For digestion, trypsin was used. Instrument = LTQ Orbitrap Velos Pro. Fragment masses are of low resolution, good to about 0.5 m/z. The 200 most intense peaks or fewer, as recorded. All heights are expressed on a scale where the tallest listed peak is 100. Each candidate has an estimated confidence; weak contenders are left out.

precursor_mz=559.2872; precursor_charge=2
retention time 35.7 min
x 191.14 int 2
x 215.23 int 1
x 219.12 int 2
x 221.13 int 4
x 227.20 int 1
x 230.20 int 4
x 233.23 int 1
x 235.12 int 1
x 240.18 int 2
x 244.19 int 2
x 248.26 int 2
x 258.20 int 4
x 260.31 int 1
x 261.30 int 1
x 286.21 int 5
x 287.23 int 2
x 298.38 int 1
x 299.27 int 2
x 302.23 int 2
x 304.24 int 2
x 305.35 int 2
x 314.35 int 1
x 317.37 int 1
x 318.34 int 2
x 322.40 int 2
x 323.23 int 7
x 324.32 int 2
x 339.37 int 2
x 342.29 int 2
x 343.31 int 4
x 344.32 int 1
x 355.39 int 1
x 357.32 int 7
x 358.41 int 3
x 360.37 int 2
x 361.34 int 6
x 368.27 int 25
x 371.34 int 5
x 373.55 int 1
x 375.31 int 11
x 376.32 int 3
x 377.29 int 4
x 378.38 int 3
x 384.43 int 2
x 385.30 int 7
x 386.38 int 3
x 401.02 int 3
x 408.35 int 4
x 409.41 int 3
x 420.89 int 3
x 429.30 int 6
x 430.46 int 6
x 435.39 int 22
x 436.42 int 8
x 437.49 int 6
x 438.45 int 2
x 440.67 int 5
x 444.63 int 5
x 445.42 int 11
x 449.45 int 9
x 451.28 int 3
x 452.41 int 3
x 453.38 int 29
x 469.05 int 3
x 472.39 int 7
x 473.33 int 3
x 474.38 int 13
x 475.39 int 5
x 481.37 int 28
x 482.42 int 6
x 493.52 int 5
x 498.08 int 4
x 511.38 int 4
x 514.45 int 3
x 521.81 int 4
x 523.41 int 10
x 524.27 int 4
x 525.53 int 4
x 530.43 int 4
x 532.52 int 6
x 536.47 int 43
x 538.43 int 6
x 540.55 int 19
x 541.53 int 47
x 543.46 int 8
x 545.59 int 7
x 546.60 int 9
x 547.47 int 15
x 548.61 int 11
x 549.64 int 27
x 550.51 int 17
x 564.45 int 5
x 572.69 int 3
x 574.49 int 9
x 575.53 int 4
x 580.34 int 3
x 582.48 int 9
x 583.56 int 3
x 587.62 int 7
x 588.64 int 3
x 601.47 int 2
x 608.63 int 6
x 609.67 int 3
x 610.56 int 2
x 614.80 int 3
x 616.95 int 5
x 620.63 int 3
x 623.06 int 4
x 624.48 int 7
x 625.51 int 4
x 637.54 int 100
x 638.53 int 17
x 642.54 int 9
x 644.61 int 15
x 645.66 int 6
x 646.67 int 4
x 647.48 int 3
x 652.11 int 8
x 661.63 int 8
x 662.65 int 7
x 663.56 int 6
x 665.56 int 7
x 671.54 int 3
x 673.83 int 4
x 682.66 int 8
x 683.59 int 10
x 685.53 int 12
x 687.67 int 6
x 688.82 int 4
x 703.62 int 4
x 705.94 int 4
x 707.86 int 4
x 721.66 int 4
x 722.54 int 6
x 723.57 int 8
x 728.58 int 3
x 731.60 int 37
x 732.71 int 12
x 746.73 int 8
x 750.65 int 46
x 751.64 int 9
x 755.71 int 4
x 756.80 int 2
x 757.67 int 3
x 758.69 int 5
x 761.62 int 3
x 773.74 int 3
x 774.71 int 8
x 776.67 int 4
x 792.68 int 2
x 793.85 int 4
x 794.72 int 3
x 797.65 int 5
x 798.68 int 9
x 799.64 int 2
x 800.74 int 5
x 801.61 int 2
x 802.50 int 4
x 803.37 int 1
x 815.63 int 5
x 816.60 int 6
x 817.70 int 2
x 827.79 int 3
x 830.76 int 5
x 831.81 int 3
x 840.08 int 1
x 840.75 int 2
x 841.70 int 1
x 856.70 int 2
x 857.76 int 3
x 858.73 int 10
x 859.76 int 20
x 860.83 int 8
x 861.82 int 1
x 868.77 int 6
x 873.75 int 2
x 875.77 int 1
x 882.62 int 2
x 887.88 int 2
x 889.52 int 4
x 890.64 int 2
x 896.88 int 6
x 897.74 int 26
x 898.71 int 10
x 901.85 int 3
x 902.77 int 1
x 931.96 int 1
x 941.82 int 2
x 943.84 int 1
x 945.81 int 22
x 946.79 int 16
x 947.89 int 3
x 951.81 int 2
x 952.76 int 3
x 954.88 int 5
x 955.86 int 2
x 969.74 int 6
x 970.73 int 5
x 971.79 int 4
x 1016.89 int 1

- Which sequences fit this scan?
  YGFITTPYR - 99%

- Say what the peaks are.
  368.27 → b(3)
435.39 → y(3)
436.42 → y(3) iso1
449.45 → y(7) 2+
453.38 → a(4)
481.37 → b(4)
482.42 → b(4) iso1
536.47 → y(4)
564.45 → b(5)-H2O
582.48 → b(5)
583.56 → b(5) iso1
637.54 → y(5)
638.53 → y(5) iso1
683.59 → b(6)
750.65 → y(6)
751.64 → y(6) iso1
897.74 → y(7)
898.71 → y(7) iso1

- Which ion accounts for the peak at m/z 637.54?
  You are looking at y(5) at m/z 637.54, which corresponds to the last 5 residues (TTPYR), charge 1+.

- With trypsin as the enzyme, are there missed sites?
  No missed sites.

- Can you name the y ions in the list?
  y3, y4, y5, y6 and y7.

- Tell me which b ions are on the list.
  b3, b4, b5 and b6.